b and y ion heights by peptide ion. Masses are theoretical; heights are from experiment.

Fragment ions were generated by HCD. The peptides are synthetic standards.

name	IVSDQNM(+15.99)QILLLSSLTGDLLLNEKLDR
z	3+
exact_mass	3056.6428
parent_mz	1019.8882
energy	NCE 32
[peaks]
175.119 47 [y_1]
213.160 100 [b_2]
290.146 20 [y_2]
300.192 21 [b_3]
387.709 3 [y_6^2]
403.230 26 [y_3]
415.219 14 [b_4]
500.793 10 [y_8^2]
531.325 34 [y_4]
543.277 9 [b_5]
557.335 22 [y_9^2]
614.848 6 [y_10^2]
643.359 19 [y_11^2]
657.320 10 [b_6]
660.367 18 [y_5]
693.883 35 [y_12^2]
750.425 16 [y_13^2]
774.410 55 [y_6]
793.941 24 [y_14^2]
804.356 8 [b_7]
837.457 54 [y_15^2]
887.495 72 [y_7]
893.999 53 [y_16^2]
932.414 20 [b_8]
950.541 52 [y_17^2]
1000.579 45 [y_8]
1007.083 75 [y_18^2]
1045.498 31 [b_9]
1063.625 25 [y_19^2]
1113.663 36 [y_9]
1127.654 22 [y_20^2]
1158.582 27 [b_10]
1201.172 14 [y_21^2]
1228.690 21 [y_10]
1258.194 18 [y_22^2]
1271.666 15 [b_11]
1285.711 74 [y_11]
1322.223 8 [y_23^2]
1379.736 6 [y_24^2]
1384.750 5 [b_12]
1384.759 5 [b_25^2]
1386.759 74 [y_12]
1423.252 29 [y_25^2]
1499.843 21 [y_13]
1586.875 21 [y_14]
1673.907 34 [y_15]
1786.991 16 [y_16]
1900.075 7 [y_17]

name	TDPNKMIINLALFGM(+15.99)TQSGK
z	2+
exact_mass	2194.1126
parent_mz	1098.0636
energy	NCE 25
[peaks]
724.329 10 [y_7]
800.397 13 [b_7]
871.398 12 [y_8]
913.481 4 [b_8]
984.482 6 [y_9]
990.026 100 [y_18^2]
1055.519 11 [y_10]
1282.646 10 [y_12]
1324.729 4 [b_12]
1395.730 11 [y_13]
1471.798 6 [b_13]
1508.814 7 [y_14]
1639.855 9 [y_15]

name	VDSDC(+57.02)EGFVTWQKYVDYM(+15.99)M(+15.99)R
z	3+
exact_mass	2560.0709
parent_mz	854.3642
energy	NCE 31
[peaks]
175.119 14 [y_1]
215.103 100 [b_2]
302.135 20 [b_3]
417.162 20 [b_4]
569.257 29 [y_8^2]
577.192 12 [b_5]
632.253 49 [y_4]
726.326 15 [y_10^2]
747.280 35 [y_5]
776.840 44 [b_13^2]
776.850 44 [y_11^2]
826.384 42 [y_12^2]
846.348 36 [y_6]
899.918 20 [y_13^2]
928.429 84 [y_14^2]
992.950 44 [y_15^2]
1009.393 58 [b_9]
1009.412 58 [y_7]
1072.966 40 [y_16^2]
1130.479 15 [y_17^2]
1137.507 19 [y_8]
1173.995 26 [y_18^2]
1231.509 28 [y_19^2]
1552.674 18 [b_13]
1552.692 18 [y_11]

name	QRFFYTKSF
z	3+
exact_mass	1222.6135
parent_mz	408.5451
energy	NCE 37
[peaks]
143.087 4 [b_2^2]
166.086 54 [y_1]
253.118 19 [y_2]
285.167 100 [b_2]
381.213 32 [y_3]
432.235 63 [b_3]
482.261 23 [y_4]
579.304 44 [b_4]
645.324 6 [y_5]
742.367 4 [b_5]
843.415 11 [b_6]

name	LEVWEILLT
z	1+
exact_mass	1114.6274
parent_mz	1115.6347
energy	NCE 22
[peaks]
233.150 1 [y_2]
342.202 3 [b_3]
459.318 1 [y_4]
528.282 8 [b_4]
588.360 1 [y_5]
657.324 29 [b_5]
770.408 71 [b_6]
774.440 3 [y_6]
873.508 1 [y_7]
883.492 100 [b_7]
996.576 61 [b_8]

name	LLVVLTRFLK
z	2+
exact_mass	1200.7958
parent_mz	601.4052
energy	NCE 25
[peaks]
147.113 36 [y_1]
227.175 100 [b_2]
260.197 11 [y_2]
326.244 50 [b_3]
398.276 11 [b_7^2]
407.265 5 [y_3]
425.312 18 [b_4]
438.787 12 [y_7^2]
471.810 5 [b_8^2]
488.321 100 [y_8^2]
538.396 5 [b_5]
544.863 21 [y_9^2]
563.366 8 [y_4]
664.414 41 [y_5]
777.498 54 [y_6]
795.545 5 [b_7]
876.567 88 [y_7]
942.614 24 [b_8]
975.635 78 [y_8]
1055.698 35 [b_9]
1088.719 7 [y_9]

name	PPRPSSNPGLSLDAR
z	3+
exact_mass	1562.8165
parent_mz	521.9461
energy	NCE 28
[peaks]
175.119 3 [y_1]
195.113 1 [b_2]
237.637 1 [y_4^2]
246.156 73 [y_2]
281.153 2 [y_5^2]
311.669 2 [b_6^2]
351.214 4 [b_3]
361.183 15 [y_3]
368.690 36 [b_7^2]
414.732 88 [y_8^2]
417.217 11 [b_8^2]
445.728 75 [b_9^2]
471.754 1 [y_9^2]
474.267 20 [y_4]
502.270 27 [b_10^2]
515.270 1 [y_10^2]
535.299 1 [b_5]
545.786 13 [b_11^2]
561.299 100 [y_5]
602.328 3 [b_12^2]
607.312 1 [y_12^2]
622.331 7 [b_6]
659.841 27 [b_13^2]
674.383 38 [y_6]
685.363 3 [y_13^2]
731.405 36 [y_7]
733.889 54 [y_14^2]
736.374 77 [b_7]
828.457 35 [y_8]
890.448 21 [b_9]
1003.532 2 [b_10]
1090.564 1 [b_11]
1213.617 1 [y_12]

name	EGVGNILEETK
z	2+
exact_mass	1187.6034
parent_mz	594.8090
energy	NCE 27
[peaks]
147.113 9 [y_1]
187.071 32 [b_2]
248.160 24 [y_2]
286.140 9 [b_3]
343.161 2 [b_4]
366.711 1 [y_6^2]
377.203 18 [y_3]
423.732 1 [y_7^2]
452.243 1 [y_8^2]
457.204 2 [b_5]
501.777 9 [y_9^2]
506.246 47 [y_4]
530.288 3 [y_10^2]
570.288 3 [b_6]
619.330 97 [y_5]
683.372 2 [b_7]
732.414 45 [y_6]
812.415 2 [b_8]
846.457 26 [y_7]
903.478 100 [y_8]
941.457 1 [b_9]
1002.547 9 [y_9]
1042.505 1 [b_10]
1059.568 5 [y_10]

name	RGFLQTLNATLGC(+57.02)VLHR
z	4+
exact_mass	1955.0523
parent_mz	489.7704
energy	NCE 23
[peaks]
175.119 7 [y_1]
301.674 10 [b_5^2]
352.198 12 [b_6^2]
361.198 13 [b_3]
371.195 9 [y_6^2]
427.737 11 [y_7^2]
474.282 23 [b_4]
478.261 30 [y_8^2]
513.779 25 [y_9^2]
570.801 100 [y_10^2]
602.341 27 [b_5]
627.343 21 [y_11^2]
677.867 40 [y_12^2]
684.361 5 [y_5]
703.389 31 [b_6]
741.382 22 [y_6]
854.466 5 [y_7]
955.514 7 [y_8]

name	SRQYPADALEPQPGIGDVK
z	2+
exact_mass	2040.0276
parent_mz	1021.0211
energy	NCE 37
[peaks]
147.113 22 [y_1]
244.140 11 [b_2]
246.181 37 [y_2]
361.208 8 [y_3]
372.199 9 [b_3]
418.230 16 [y_4]
531.314 10 [y_5]
535.262 9 [b_4]
588.335 7 [y_6]
685.388 55 [y_7]
818.379 100 [b_7]
889.416 15 [b_8]
910.499 13 [y_9]
1002.500 14 [b_9]
1131.543 63 [b_10]
1356.654 26 [b_12]
1795.861 7 [b_17]

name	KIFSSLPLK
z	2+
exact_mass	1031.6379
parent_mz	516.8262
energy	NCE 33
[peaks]
147.113 23 [y_1]
242.186 10 [b_2]
260.197 8 [y_2]
357.250 85 [y_3]
387.231 1 [b_7^2]
389.255 2 [b_3]
470.334 6 [y_4]
476.287 1 [b_4]
557.366 7 [y_5]
563.319 3 [b_5]
644.398 23 [y_6]
676.403 22 [b_6]
773.456 6 [b_7]
791.466 100 [y_7]
886.540 5 [b_8]
904.550 34 [y_8]

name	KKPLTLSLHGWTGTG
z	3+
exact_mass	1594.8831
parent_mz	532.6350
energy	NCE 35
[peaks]
129.102 100 [b_2^2]
177.087 37 [y_2]
234.108 2 [y_3]
234.171 1 [b_4^2]
257.197 28 [b_2]
284.694 1 [b_5^2]
341.237 2 [b_6^2]
354.250 1 [b_3]
384.753 1 [b_7^2]
441.295 1 [b_8^2]
467.334 1 [b_4]
509.824 3 [b_9^2]
538.335 7 [b_10^2]
568.382 2 [b_5]
631.374 8 [b_11^2]
681.466 1 [b_6]
681.898 4 [b_12^2]
710.409 14 [b_13^2]
760.933 1 [b_14^2]
768.498 1 [b_7]
881.582 2 [b_8]
915.432 1 [y_9]
1018.641 1 [b_9]
1075.662 1 [b_10]

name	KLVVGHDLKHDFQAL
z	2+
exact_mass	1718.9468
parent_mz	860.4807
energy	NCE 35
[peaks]
132.102 41 [y_1]
242.186 66 [b_2]
341.255 100 [b_3]
440.323 51 [b_4]
497.345 34 [b_5]
612.312 15 [y_10^2]
621.851 25 [b_11^2]
634.404 34 [b_6]
695.385 38 [b_12^2]
730.352 84 [y_6]
739.891 20 [y_13^2]
749.430 62 [b_7]
759.415 45 [b_13^2]
794.933 46 [b_14^2]
796.433 20 [y_14^2]
858.447 30 [y_7]
862.515 33 [b_8]
971.531 25 [y_8]
990.609 26 [b_9]
1086.558 23 [y_9]
1223.617 19 [y_10]
1280.638 68 [y_11]
1379.707 34 [y_12]